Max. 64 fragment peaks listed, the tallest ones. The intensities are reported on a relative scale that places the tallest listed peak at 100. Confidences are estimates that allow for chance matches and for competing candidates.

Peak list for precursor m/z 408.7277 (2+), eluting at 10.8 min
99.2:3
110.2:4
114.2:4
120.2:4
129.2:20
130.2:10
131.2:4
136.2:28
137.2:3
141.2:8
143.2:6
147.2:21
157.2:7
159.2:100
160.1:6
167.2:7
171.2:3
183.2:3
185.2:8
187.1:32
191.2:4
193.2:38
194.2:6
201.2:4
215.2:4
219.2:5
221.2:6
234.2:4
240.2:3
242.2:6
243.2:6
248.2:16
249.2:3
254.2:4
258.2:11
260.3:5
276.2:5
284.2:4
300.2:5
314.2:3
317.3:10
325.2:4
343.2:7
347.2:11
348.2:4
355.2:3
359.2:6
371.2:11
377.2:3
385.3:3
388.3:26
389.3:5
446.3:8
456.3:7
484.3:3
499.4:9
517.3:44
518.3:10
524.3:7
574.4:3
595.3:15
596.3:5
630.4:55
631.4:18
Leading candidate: DALEAGIK
Confidence in the match: 99%
Elemental formula: C35H61N9O13 | Theoretical neutral mass: 815.4389 Da | Cleavages seen: 6 of 7 | Protein match: Succinate--CoA ligase [ADP-forming] subunit alpha (sucD, A9A4P2) | Position in protein: 96-103 | Neutral mass: 815.441 Da
Annotation: {"147.2": "y1", "159.2": "a2", "187.1": "b2", "242.2": "y2-H2O", "243.2": "y2-NH3", "260.3": "y2", "317.3": "y3", "371.2": "y4-NH3", "388.3": "y4", "389.3": "y4 13C", "499.4": "y5-H2O", "517.3": "y5", "518.3": "y5 13C", "630.4": "y6", "631.4": "y6 13C"}

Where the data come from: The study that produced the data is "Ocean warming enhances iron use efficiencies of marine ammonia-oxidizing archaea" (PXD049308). Sample origin: Nitrosopumilus maritimus SCM1. Experimental condition: strain: SCM1; material: whole cells; medium: trace metal clean medium with 1 mM ammonia. Peptides were produced with trypsin as the protease. Data acquired on Orbitrap Fusion. MS2 resolution: low (0.5 m/z tolerance).